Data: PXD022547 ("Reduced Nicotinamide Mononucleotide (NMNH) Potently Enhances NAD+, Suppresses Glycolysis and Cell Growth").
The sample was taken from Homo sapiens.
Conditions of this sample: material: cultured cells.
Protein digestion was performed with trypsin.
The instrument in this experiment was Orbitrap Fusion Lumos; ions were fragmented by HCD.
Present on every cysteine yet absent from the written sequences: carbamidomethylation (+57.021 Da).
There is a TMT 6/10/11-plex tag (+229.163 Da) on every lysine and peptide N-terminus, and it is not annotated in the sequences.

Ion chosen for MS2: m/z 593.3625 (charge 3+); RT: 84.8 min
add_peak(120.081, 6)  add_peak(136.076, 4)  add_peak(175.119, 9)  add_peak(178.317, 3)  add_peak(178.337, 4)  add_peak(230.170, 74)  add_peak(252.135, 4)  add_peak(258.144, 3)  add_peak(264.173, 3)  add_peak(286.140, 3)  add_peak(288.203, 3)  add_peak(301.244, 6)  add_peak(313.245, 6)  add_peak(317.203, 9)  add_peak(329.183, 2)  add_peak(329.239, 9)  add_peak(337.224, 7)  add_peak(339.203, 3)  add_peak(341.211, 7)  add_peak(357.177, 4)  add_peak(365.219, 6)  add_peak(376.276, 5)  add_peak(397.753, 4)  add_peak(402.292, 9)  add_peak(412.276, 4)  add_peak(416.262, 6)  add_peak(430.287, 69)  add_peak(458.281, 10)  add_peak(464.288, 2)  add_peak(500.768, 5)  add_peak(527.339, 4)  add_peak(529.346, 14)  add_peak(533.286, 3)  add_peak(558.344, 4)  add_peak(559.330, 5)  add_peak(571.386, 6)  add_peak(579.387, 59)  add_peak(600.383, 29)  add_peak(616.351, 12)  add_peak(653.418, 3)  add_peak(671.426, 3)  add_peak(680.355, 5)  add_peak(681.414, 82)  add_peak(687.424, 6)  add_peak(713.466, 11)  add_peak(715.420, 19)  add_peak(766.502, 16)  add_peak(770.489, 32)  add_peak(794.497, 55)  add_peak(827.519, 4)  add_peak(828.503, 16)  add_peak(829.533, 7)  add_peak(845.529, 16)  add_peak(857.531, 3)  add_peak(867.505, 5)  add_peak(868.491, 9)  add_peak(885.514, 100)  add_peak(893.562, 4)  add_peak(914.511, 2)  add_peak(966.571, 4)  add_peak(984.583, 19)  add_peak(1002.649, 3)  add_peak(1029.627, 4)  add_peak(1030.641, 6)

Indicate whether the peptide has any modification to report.
Yes, it bears deamidation on N8.

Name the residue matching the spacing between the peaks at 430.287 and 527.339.
Here the gap is 97.052, a match for proline (P) with its residue mass of 97.053.

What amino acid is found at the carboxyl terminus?
Arginine (R)

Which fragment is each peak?
175.12 y1, 230.17 tag ion, 252.14 int(PPG), 286.14 int(N(deam)GL), 288.20 y2, 317.20 b1, 357.18 int(N(deam)GLA), 365.22 int(IPPG), 402.29 a2, 412.28 b2-H2O, 416.26 y3, 430.29 b2, 464.29 int(PPGLV), 527.34 b3, 529.35 y4, 600.38 y5, 653.42 a5, 681.41 b5, 713.47 y6, 766.50 a6, 770.49 y7, 794.50 b6, 868.49 y8-NH3, 885.51 y8, 893.56 b7, 984.58 y9

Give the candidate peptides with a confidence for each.
1. SIPPGLVN(deam)GLALQLR - 99%

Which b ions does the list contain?
b1, b2, b3, b5, b6 and b7.

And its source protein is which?
BH3-interacting domain death agonist (BID, P55957), residues 100 to 114.

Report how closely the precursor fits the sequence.
Calculation gives m/z 593.3628, hence an error of -0.4 ppm.